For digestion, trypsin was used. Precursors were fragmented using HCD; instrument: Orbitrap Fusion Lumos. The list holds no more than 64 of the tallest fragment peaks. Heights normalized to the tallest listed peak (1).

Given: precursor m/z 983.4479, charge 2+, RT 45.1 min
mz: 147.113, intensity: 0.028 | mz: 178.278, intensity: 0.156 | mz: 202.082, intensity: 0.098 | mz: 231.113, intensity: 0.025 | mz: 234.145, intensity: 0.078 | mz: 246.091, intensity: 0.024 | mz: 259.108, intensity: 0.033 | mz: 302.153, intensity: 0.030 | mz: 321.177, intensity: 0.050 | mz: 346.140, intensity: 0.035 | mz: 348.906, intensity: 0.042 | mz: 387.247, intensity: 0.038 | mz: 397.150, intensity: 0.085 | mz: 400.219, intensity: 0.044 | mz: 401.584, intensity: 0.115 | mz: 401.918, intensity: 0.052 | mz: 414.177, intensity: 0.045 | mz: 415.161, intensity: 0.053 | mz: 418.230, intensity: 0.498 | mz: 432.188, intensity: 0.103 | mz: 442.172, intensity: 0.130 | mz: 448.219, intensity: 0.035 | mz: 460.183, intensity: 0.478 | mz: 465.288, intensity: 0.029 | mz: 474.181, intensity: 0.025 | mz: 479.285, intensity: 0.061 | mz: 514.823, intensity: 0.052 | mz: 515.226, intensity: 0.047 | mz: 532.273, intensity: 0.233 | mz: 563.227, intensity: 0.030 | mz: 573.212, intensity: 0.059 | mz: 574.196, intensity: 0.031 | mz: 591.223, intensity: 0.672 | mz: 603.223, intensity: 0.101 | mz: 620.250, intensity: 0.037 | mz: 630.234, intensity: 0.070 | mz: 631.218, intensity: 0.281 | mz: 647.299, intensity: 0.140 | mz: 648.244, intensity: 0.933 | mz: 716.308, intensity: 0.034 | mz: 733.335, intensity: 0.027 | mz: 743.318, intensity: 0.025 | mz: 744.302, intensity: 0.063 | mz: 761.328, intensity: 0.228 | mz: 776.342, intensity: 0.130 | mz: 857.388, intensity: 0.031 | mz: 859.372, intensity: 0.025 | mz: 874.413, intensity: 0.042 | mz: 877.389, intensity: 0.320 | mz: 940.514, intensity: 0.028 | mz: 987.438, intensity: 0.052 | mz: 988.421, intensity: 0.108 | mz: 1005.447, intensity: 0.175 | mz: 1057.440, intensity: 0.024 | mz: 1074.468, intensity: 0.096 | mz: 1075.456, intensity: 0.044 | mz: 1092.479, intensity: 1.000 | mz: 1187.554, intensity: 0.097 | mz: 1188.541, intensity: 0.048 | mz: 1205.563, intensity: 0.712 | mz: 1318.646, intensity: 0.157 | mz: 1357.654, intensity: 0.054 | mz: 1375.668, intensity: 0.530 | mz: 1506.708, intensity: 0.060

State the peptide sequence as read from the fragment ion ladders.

Charge 2+ and m/z 983.4479 put the neutral mass of the precursor at 1964.881 Da.

y ions, from the C-terminus, starting at water plus a proton (19.018):
y1 147.113: +128.095 = K
y2 234.145: +87.032 = S
y3 321.177: +87.032 = S
y4 418.230: +97.053 = P
y5 532.273: +114.043 = N
y6 647.299: +115.026 = D
y7 776.342: +129.043 = E
y8 877.389: +101.047 = T
y9 1005.447: +128.058 = Q
y10 1092.479: +87.032 = S
y11 1205.563: +113.084 = L/I
y12 1318.646: +113.083 = L/I
y13 1375.668: +57.022 = G
y14 1506.708: +131.040 = M
From the end of the y ladder to the whole peptide (MH+): 459.18 = a gap of unknown composition

b series, read from the N-terminus, beginning at a proton (1.007):
b2 259.108: +258.101 = tentatively E + E
b3 346.140: +87.032 = S
b4 460.183: +114.043 = N
b5 591.223: +131.040 = M
b6 648.244: +57.021 = G
b7 761.328: +113.084 = L/I
b8 874.413: +113.085 = L/I

Sequence with mass gaps: <gap 258.101>SNMGLLSQTEDNPSSK. Each L may be isoleucine.

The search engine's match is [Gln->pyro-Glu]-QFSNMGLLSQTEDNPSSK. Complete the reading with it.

258.101 = [Gln->pyro-Glu]-QF (calculated 258.100)
Total: 1964.879 Da calculated, 1964.881 Da from the precursor.

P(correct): 0.99
Ion assignments:
mz,ion
147.113,y1
234.145,y2
321.177,y3
418.230,y4
532.273,y5
647.299,y6
776.342,y7
877.389,y8
1005.447,y9
1092.479,y10
1205.563,y11
1318.646,y12
1375.668,y13
1506.708,y14
259.108,b2
346.140,b3
460.183,b4
591.223,b5
648.244,b6
761.328,b7
874.413,b8
400.219,y4-H2O
859.372,y8-H2O
987.438,y9-H2O
988.421,y9-NH3
1074.468,y10-H2O
1075.456,y10-NH3
1187.554,y11-H2O
1188.541,y11-NH3
1357.654,y13-H2O
442.172,b4-H2O
573.212,b5-H2O
574.196,b5-NH3
630.234,b6-H2O
631.218,b6-NH3
743.318,b7-H2O
744.302,b7-NH3
857.388,b8-NH3
231.113,a2
432.188,a4
563.227,a5
620.250,a6
733.335,a7
202.082,int SN
246.091,int NM
302.153,int MGL
474.181,int QTED